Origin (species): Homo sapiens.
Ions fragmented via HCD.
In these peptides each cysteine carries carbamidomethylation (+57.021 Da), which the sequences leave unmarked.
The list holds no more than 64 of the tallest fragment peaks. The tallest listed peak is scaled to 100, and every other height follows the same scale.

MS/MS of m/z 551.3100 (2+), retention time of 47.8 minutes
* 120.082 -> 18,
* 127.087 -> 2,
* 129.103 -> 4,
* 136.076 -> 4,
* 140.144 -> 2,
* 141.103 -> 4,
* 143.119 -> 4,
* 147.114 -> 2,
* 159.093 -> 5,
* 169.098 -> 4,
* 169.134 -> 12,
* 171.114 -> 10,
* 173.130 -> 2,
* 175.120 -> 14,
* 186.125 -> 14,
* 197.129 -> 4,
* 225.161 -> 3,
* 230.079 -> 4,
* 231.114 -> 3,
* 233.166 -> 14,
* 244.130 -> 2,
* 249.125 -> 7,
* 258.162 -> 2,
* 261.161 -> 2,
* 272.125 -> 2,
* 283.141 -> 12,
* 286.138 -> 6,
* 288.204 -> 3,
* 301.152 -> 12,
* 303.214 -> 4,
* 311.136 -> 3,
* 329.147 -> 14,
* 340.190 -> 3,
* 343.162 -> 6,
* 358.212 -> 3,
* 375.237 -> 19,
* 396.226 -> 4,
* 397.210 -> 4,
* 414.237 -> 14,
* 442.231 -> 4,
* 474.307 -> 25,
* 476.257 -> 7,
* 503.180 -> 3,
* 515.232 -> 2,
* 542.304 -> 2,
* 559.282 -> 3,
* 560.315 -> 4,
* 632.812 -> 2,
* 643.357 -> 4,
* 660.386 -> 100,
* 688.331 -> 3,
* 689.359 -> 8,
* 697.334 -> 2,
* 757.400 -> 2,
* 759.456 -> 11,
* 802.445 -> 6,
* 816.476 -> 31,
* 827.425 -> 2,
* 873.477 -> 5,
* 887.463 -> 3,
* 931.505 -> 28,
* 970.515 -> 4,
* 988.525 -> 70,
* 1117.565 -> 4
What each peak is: 143.119 a2 | 159.093 Imm-W | 171.114 b2 | 175.120 y1 | 230.079 internal GDG | 272.125 internal DGV | 286.138 b3 | 288.204 y2 | 329.147 internal GDGV | 343.162 b4 | 358.212 y3-NH3 | 375.237 y3 | 414.237 a5 | 442.231 b5 | 474.307 y4 | 542.304 parent-H2O^2+ | 643.357 y5-NH3 | 660.386 y5 | 759.456 y6 | 816.476 y7 | 931.505 y8 | 970.515 y9-H2O | 988.525 y9
Candidate peptides:
1. IGDGVWVSIR, probability 99%
Mods: none
Matched intensity: 65%
Species: Homo sapiens